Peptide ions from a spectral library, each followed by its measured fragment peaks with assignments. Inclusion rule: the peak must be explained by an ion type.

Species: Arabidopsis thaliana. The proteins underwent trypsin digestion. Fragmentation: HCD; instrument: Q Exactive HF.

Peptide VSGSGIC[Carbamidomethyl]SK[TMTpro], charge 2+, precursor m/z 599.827
159.113 (8) "a2"
187.108 (9) "b2"
226.119 (9) "b3-18"
305.214 (41) "cleaved tag"
360.188 (6) "a5"
370.173 (5) "b5-18"
388.183 (5) "b5"
451.320 (60) "y1"
483.256 (3) "b6-18"
520.342 (3) "y2-18"
538.352 (60) "y2"
680.374 (5) "y3-18"
681.361 (4) "y3-17"
698.382 (100) "y3"
811.473 (7) "y4"
868.487 (9) "y5"
1012.550 (5) "y7"
Reliability: 0.99

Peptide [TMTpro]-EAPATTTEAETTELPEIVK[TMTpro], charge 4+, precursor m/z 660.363
102.055 (20) "imm E"
302.134 (5) "int TEA"
305.214 (12) "cleaved tag"
330.129 (6) "int EAE"
340.187 (13) "int ELP"
434.257 (32) "b1"
445.286 (10) "y5^2"
451.320 (100) "y1"
505.295 (36) "b2"
550.388 (51) "y2"
663.474 (14) "y3"
673.384 (30) "b4"
756.423 (7) "b5-18"
774.432 (13) "b5"
857.471 (6) "b6-18"
875.481 (7) "b6"
889.567 (22) "y5"
Reliability: 0.99